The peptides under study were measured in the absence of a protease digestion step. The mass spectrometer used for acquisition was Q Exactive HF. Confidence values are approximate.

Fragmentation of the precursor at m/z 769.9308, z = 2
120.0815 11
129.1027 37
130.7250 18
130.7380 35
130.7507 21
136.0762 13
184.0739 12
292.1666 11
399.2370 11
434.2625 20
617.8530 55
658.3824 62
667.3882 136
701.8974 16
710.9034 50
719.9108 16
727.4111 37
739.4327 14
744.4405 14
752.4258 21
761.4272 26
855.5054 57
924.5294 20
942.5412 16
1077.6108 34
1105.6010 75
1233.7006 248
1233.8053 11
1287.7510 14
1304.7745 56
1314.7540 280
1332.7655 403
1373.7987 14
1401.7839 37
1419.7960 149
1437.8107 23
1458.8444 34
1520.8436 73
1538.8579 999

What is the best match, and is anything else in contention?
[Acetyl]-SIRVTQKSYKVST 0.99

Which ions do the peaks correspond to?
434.2625  y4
399.2370  b3
727.4111  b6
855.5054  b7
942.5412  b8
1105.6010  b9
1233.7006  b10
1332.7655  b11
1419.7960  b12
924.5294  b8-H2O
1314.7540  b11-H2O
1401.7839  b12-H2O
701.8974  b12-NH3++
1077.6108  a9
1304.7745  a11
1538.8579  prec
292.1666  int(YK)
136.0762  imm. Y

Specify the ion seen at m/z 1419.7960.
What appears at m/z 1419.7960 is b12, namely the first 12 residues (SIRVTQKSYKVS), charge 1+.